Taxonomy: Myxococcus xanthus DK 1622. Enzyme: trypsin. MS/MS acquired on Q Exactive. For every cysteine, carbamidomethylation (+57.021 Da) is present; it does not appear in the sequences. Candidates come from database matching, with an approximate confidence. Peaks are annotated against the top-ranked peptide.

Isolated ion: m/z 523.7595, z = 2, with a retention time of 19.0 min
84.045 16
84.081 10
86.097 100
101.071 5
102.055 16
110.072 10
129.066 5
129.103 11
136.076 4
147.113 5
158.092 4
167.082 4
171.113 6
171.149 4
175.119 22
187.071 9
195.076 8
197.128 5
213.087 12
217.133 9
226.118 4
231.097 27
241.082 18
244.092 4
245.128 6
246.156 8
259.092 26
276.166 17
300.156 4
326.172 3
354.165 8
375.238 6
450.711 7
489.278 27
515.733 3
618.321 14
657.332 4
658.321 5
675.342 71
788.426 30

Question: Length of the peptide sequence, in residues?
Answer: Residues: 9.

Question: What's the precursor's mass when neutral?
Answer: 1045.504 Da, where the mass equals 2 times (m/z − 1.00728).

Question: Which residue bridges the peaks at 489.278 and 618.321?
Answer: The residue mass of glutamate (E) is 129.043, which matches the gap of 129.043.

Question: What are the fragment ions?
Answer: 84.045 (imm. E-H2O) | 86.097 (imm. L/I) | 102.055 (a1) | 158.092 (y1-NH3) | 171.113 (internal LG) | 175.119 (y1) | 187.071 (internal GE) | 231.097 (a2) | 241.082 (b2-H2O) | 244.092 (internal EN) | 259.092 (b2) | 276.166 (y2) | 300.156 (internal ELG) | 354.165 (b3-H2O) | 375.238 (y3) | 489.278 (y4) | 618.321 (y5) | 657.332 (y6-H2O) | 658.321 (y6-NH3) | 675.342 (y6) | 788.426 (y7)

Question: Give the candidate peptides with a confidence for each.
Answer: EELGENVTR
How sure: secure, 99%

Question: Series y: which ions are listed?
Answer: y1, y2, y3, y4, y5, y6 and y7.

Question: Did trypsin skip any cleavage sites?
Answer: Missed sites: 0.

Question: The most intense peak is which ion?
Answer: You are looking at imm. L/I at m/z 86.097, which corresponds to the immonium ion of leucine or isoleucine.

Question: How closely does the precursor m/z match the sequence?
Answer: Theory gives m/z 523.7593; the error is then +0.4 ppm.